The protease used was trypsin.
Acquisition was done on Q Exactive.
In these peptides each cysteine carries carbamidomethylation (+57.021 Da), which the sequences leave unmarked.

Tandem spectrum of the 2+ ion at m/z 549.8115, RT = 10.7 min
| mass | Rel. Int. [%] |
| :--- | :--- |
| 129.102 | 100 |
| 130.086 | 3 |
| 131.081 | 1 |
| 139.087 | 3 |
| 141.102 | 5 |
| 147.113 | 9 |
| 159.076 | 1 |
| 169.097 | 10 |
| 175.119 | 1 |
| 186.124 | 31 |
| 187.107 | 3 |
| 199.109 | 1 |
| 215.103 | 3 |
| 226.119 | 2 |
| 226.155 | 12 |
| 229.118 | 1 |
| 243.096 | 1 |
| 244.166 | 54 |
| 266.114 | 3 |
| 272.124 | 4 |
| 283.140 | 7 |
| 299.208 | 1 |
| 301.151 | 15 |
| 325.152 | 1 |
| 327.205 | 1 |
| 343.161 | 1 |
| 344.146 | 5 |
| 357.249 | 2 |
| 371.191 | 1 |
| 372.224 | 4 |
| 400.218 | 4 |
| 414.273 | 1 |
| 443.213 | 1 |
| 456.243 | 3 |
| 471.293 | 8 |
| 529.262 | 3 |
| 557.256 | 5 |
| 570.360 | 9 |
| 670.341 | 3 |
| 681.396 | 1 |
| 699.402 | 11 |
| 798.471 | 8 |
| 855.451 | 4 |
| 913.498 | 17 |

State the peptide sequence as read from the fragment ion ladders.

The precursor, m/z 549.8115 with charge state 2+, has neutral mass 1097.608 Da.

The y series goes from the C-terminus, and its starting value is water plus a proton (19.018):
y1 147.113: +128.095 = K
y2 244.166: +97.053 = P
y3 357.249: +113.083 = L/I
y4 471.293: +114.044 = N
y5 570.360: +99.067 = V
y6 699.402: +129.042 = E
y7 798.471: +99.069 = V
From the last y ion up to MH+: 300.14 = an unresolved gap

With a proton (1.007) as the starting point, the b ladder from the N-terminus reads:
b2 187.107: +186.100 = perhaps S + V (order unknown)
b3 301.151: +114.044 = N
b4 400.218: +99.067 = V
b5 529.262: +129.044 = E
b? 855.451: +326.189 = an unresolved gap
Beyond the last b ion, up to the whole peptide (MH+, less water): 225.15 = perhaps K + P (order unknown)

From these steps alone: <gap 186.100>NVEVNLPK. Each L may be isoleucine.

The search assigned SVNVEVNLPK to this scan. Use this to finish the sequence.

- SV: calculated 186.100, observed 186.100
Total: 1097.608 Da calculated, 1097.608 Da from the precursor.

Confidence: firm, 99%
Explained peaks:
147.113 → y1
244.166 → y2
357.249 → y3
471.293 → y4
570.360 → y5
699.402 → y6
798.471 → y7
187.107 → b2
301.151 → b3
400.218 → b4
529.262 → b5
855.451 → b8
129.102 → y1-H2O
130.086 → y1-NH3
226.155 → y2-H2O
681.396 → y6-H2O
169.097 → b2-H2O
283.140 → b3-H2O
372.224 → a4
229.118 → internal-VE
325.152 → internal-NVE-H2O
327.205 → internal-VNL
343.161 → internal-NVE
456.243 → internal-EVNL